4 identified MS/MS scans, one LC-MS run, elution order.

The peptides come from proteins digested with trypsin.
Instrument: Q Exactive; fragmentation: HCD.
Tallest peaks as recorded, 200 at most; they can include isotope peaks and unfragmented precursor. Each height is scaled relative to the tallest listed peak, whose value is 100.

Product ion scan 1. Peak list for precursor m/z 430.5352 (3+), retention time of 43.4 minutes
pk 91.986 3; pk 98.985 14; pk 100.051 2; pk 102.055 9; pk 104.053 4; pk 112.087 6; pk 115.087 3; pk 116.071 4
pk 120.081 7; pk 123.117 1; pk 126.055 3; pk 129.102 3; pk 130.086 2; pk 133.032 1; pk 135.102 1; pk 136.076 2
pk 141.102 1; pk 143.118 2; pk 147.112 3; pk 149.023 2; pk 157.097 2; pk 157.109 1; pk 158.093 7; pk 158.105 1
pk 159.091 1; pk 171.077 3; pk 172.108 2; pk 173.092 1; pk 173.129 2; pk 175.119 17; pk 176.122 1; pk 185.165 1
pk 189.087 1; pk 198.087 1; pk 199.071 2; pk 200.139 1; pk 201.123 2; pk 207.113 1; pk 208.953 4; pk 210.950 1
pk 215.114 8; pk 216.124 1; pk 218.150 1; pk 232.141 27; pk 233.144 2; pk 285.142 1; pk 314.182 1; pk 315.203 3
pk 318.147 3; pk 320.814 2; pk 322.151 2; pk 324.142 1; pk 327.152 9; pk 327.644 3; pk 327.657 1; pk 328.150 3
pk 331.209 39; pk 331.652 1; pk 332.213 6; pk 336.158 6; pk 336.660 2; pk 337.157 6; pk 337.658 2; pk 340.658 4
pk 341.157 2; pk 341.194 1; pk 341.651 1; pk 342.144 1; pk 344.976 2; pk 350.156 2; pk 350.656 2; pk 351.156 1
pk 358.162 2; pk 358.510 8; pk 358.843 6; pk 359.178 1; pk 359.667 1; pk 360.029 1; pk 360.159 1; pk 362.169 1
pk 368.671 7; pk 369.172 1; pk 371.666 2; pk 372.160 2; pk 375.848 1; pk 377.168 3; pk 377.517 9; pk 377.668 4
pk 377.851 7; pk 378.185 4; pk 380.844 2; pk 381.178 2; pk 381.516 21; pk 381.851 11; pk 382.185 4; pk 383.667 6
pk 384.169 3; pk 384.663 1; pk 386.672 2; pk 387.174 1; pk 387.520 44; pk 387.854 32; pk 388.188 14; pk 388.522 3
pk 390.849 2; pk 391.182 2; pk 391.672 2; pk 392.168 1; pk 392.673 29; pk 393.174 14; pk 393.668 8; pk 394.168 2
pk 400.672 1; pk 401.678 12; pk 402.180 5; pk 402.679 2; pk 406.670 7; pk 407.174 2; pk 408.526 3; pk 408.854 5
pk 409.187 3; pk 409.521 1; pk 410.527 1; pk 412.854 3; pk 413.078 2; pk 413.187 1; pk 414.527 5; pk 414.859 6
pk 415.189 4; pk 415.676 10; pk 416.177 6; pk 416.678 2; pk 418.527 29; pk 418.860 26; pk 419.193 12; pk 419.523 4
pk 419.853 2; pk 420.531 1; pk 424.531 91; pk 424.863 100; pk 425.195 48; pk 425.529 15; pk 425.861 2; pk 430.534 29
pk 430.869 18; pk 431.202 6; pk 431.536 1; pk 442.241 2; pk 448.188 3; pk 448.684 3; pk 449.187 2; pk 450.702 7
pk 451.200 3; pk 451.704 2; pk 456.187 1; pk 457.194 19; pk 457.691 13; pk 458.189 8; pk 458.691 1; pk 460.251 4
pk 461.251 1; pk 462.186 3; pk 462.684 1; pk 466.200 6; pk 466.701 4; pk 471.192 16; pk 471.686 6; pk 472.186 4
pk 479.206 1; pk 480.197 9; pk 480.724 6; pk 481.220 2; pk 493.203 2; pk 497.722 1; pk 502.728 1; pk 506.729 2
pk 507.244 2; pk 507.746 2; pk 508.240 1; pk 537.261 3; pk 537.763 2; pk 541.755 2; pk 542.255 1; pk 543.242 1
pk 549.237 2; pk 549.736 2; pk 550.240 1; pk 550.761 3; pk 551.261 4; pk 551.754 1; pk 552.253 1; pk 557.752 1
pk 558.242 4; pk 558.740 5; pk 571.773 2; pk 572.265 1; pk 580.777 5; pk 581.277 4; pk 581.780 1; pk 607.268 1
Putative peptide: ESLFAIMEVGR + a calcium ion in place of two protons (+37.947 Da) (site open) (probable)
Fragment ions: 102.055 -> a1; 104.053 -> imm. M; 112.087 -> imm. R-NH3; 120.081 -> imm. F; 129.102 -> int VG-CO; 157.097 -> int VG; 157.109 -> y1-H2O; 158.093 -> y1-NH3; 173.129 -> int SL-CO; 175.119 -> y1; 176.122 -> y1 13C; 189.087 -> a2; 199.071 -> b2-H2O; 201.123 -> int SL; 215.114 -> y2-NH3; 232.141 -> y2; 233.144 -> y2 13C; 314.182 -> y3-NH3; 320.814 -> y8^3; 331.209 -> y3; 332.213 -> y3 13C; 358.510 -> y9^3; 358.843 -> y9^3 13C; 359.178 -> y9^3 13C2; 371.666 -> y6^2; 387.520 -> y10^3; 387.854 -> y10^3 13C; 388.188 -> y10^3 13C2; 388.522 -> y10^3 13C3; 424.531 -> parent-H2O^3; 424.863 -> parent-NH3^3; 425.195 -> parent-NH3^3 13C; 425.529 -> parent-NH3^3 13C2; 425.861 -> parent-NH3^3 13C3; 430.534 -> parent^3; 430.869 -> parent^3 13C; 431.202 -> parent^3 13C2; 431.536 -> parent^3 13C3; 537.261 -> y9^2; 537.763 -> y9^2 13C; 571.773 -> y10-H2O^2; 572.265 -> y10-NH3^2; 580.777 -> y10^2; 581.277 -> y10^2 13C; 581.780 -> y10^2 13C2

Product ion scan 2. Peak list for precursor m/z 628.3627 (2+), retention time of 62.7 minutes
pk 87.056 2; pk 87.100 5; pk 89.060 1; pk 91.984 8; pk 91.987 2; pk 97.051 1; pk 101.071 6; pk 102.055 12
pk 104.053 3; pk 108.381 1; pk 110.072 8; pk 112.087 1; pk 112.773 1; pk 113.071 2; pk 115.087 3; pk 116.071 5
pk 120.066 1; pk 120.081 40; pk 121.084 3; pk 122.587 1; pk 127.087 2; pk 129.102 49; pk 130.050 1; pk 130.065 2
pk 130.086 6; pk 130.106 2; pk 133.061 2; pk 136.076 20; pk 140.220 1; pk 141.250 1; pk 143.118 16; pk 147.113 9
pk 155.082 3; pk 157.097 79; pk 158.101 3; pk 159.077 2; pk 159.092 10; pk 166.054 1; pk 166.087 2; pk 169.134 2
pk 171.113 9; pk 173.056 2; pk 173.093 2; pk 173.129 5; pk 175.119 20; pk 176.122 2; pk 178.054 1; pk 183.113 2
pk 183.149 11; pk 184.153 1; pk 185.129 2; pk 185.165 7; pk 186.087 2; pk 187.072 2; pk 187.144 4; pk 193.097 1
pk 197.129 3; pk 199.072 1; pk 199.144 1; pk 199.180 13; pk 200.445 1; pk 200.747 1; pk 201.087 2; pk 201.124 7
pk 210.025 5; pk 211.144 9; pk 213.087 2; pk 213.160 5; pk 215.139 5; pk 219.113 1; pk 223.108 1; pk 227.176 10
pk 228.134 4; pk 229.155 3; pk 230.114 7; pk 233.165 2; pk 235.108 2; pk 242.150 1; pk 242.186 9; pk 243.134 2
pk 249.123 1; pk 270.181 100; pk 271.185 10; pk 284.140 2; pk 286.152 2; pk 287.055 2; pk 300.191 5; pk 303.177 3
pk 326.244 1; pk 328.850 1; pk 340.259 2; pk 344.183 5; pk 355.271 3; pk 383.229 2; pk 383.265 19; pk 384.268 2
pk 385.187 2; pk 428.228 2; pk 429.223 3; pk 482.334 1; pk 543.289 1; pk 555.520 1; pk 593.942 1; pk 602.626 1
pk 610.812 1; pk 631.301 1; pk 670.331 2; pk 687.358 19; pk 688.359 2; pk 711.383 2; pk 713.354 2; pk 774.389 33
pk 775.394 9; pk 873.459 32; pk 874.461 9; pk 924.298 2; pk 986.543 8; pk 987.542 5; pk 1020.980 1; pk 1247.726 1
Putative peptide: [+43.0058]-LLIVSPWTQR (probable)
Modified residues: carbamylation on the N-terminus; Intensity explained: 63%; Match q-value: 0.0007
Fragment ions: 101.071 -> imm. Q; 112.087 -> imm. R-NH3; 129.102 -> a1; 157.097 -> b1; 158.101 -> b1 13C; 159.092 -> imm. W; 175.119 -> y1; 176.122 -> y1 13C; 185.165 -> int IV-CO; 199.180 -> int LI-CO; 213.160 -> int IV; 227.176 -> int LI; 230.114 -> int TQ; 242.186 -> a2; 270.181 -> b2; 271.185 -> b2 13C; 284.140 -> int PW; 286.152 -> y2-NH3; 300.191 -> int IVS; 303.177 -> y2; 326.244 -> int LIV; 344.183 -> y5^2; 355.271 -> a3; 383.265 -> b3; 384.268 -> b3 13C; 385.187 -> int PWT; 428.228 -> y7-H2O^2; 482.334 -> b4; 670.331 -> y5-NH3; 687.358 -> y5; 688.359 -> y5 13C; 774.389 -> y6; 775.394 -> y6 13C; 873.459 -> y7; 874.461 -> y7 13C; 986.543 -> y8; 987.542 -> y8 13C

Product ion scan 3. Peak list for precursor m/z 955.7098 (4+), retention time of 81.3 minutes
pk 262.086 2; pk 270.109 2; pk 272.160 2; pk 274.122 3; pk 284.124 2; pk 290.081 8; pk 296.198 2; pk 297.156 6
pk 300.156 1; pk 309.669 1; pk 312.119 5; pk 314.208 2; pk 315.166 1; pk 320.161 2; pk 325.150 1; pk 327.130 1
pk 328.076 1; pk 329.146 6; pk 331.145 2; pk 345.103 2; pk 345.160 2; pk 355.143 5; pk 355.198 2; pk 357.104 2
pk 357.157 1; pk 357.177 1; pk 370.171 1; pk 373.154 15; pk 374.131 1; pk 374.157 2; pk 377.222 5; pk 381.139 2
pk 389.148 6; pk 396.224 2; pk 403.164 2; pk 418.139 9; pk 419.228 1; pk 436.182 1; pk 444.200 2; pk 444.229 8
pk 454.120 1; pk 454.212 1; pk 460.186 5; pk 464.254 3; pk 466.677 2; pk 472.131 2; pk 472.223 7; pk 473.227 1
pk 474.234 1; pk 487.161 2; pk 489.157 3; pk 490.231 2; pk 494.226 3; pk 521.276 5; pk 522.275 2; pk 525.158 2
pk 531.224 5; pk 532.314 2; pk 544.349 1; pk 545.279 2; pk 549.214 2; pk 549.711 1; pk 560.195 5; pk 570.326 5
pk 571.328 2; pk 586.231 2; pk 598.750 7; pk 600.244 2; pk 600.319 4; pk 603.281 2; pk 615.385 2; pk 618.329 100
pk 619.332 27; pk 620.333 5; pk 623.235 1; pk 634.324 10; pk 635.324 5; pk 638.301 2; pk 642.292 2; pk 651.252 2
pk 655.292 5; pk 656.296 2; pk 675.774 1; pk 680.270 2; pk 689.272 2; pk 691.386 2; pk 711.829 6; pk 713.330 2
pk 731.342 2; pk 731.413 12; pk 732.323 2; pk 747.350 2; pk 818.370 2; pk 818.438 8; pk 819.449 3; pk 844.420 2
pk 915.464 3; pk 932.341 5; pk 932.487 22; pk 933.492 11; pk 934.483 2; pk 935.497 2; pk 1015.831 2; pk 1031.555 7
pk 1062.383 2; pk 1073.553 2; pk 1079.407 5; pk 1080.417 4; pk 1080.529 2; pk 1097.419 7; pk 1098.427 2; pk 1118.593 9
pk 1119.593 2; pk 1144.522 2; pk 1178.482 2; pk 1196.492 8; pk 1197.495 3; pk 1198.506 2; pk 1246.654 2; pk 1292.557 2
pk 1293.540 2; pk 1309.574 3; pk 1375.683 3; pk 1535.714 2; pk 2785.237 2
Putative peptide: GSDNDASMTAFVLIAM[+15.9949]QEASLLC[+57.0215]EQSVNSLPGSMVK as its M+3 isotope (confident)
Modified residues: oxidation on M16 and carbamidomethylation on C23; Intensity explained: 69%
Fragment ions: 262.086 -> int C[+57.0215]E-CO; 272.160 -> int ASL; 274.122 -> int LC[+57.0215]; 290.081 -> int C[+57.0215]E; 296.198 -> int SLL-H2O; 297.156 -> int QSV-H2O; 309.669 -> y6^2; 314.208 -> int SLL; 315.166 -> int QSV; 320.161 -> int TAF; 329.146 -> int QEA; 345.103 -> int DND; 355.198 -> int SLPG; 357.104 -> b4-NH3; 373.154 -> int PGSM; 374.131 -> b4; 374.157 -> int PGSM 13C; 377.222 -> y3; 403.164 -> int LC[+57.0215]E; 418.139 -> int C[+57.0215]EQ; 419.228 -> int TAFV; 464.254 -> y4; 472.131 -> b5-NH3; 472.223 -> int PGSMV; 473.227 -> int PGSMV 13C; 474.234 -> int SLLC[+57.0215]; 489.157 -> b5; 521.276 -> y5; 522.275 -> y5 13C; 531.224 -> int LC[+57.0215]EQ; 560.195 -> b6; 600.319 -> y6-H2O; 618.329 -> y6; 619.332 -> y6 13C; 620.333 -> y6 13C2; 731.413 -> y7; 818.438 -> y8; 915.464 -> y9-NH3; 932.341 -> b10-H2O; 932.487 -> y9; 933.492 -> y9 13C; 1031.555 -> y10; 1079.407 -> b11-H2O; 1080.417 -> b11-H2O 13C; 1097.419 -> b11; 1098.427 -> b11 13C; 1118.593 -> y11; 1119.593 -> y11 13C; 1178.482 -> b12-H2O; 1196.492 -> b12; 1197.495 -> b12 13C; 1198.506 -> b12 13C2; 1246.654 -> y12; 1292.557 -> b13-NH3; 1309.574 -> b13; 1375.683 -> y13; 1535.714 -> y14

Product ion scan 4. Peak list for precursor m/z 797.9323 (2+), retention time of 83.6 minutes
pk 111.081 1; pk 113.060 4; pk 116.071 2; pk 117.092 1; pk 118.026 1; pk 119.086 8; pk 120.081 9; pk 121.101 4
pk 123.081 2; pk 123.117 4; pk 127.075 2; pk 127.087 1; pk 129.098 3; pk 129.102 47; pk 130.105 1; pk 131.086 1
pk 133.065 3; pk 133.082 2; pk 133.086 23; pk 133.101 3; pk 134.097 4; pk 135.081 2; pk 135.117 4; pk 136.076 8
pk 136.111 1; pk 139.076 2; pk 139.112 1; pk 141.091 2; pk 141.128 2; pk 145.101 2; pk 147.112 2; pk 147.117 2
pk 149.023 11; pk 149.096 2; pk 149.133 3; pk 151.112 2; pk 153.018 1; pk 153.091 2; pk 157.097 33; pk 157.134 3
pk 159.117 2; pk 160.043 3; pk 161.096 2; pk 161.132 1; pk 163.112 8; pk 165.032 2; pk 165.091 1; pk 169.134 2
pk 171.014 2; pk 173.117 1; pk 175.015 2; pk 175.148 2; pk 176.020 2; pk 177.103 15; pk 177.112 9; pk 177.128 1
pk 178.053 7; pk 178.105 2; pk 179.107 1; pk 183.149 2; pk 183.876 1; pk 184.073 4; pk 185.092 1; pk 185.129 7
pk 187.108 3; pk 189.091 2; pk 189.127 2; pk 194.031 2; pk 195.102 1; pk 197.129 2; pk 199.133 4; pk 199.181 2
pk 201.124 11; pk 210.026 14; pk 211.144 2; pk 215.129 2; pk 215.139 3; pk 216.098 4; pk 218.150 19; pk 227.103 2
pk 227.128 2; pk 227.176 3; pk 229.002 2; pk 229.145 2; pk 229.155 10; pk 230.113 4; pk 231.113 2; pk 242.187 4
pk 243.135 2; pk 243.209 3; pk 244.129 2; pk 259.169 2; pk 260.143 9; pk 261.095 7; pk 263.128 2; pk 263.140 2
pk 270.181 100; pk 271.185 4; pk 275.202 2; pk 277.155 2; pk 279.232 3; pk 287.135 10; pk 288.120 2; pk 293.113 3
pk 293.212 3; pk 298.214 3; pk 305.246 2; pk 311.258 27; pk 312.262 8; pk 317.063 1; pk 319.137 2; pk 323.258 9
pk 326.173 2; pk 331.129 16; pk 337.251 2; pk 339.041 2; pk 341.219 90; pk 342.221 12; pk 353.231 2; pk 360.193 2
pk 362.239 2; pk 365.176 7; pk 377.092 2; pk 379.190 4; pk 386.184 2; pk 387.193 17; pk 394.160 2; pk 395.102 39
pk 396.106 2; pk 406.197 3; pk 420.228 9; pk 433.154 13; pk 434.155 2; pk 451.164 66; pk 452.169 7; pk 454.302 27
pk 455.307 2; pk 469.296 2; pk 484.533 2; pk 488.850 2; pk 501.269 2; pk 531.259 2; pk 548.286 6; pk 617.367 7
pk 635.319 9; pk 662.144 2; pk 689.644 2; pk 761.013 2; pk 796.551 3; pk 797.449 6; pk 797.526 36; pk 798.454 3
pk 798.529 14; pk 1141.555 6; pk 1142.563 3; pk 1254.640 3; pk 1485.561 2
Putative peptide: [+43.0058]-LLALYETISQAMKA (probable)
Modified residues: carbamylation on the N-terminus; Intensity explained: 43%; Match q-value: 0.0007
Fragment ions: 129.102 -> a1; 130.105 -> a1 13C; 136.076 -> imm. Y; 157.097 -> b1; 157.134 -> int LA-CO; 185.129 -> int LA; 197.129 -> int TI-H2O; 201.124 -> y2-NH3; 215.139 -> int TI; 216.098 -> int SQ; 218.150 -> y2; 242.187 -> a2; 260.143 -> int MK; 270.181 -> b2; 271.185 -> b2 13C; 277.155 -> int LY; 287.135 -> int SQA; 293.113 -> int YE; 298.214 -> int LAL; 341.219 -> b3; 342.221 -> b3 13C; 394.160 -> int YET; 406.197 -> int LYE; 420.228 -> y4; 454.302 -> b4; 455.307 -> b4 13C; 531.259 -> y5-NH3; 548.286 -> y5; 617.367 -> b5; 635.319 -> y6; 1141.555 -> y10; 1142.563 -> y10 13C; 1254.640 -> y11